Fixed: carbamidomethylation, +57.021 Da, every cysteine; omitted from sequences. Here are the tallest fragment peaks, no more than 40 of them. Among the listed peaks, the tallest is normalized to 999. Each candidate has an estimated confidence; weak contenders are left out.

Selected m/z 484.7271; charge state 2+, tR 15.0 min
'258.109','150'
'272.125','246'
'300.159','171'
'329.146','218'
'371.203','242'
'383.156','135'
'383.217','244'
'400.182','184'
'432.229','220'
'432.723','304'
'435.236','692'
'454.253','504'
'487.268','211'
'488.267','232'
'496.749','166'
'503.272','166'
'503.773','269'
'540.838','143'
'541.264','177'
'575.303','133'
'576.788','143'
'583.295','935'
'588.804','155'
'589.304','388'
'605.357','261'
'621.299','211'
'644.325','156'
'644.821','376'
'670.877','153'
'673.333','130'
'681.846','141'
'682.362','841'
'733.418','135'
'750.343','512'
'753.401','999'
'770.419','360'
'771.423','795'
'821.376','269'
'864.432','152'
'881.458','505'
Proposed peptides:
#1 FAEADPYR: 0.90
Modifications: none | Elemental formula: C44H61N11O14 | Monoisotopic mass: 967.4399 Da | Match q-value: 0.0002 | From protein: 3-hydroxy-3-methylglutaryl coenzyme A reductase (MXAN_5020, Q1D2E8) | Species: Myxococcus xanthus | Precursor neutral mass: 967.440 Da | Residues whose order the peaks leave open: A4-D5, P6-R8
Peaks accounted for: 435.236 [y3], 621.299 [y5], 750.343 [y6], 821.376 [y7]

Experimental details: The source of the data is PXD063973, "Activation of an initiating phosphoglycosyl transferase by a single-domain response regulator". Biological source: Myxococcus xanthus DK 1622. Sample conditions: strain: DK1622 background; material: cells. The digestion used trypsin. MS2 spectra: HCD, acquired on Orbitrap Exploris 480.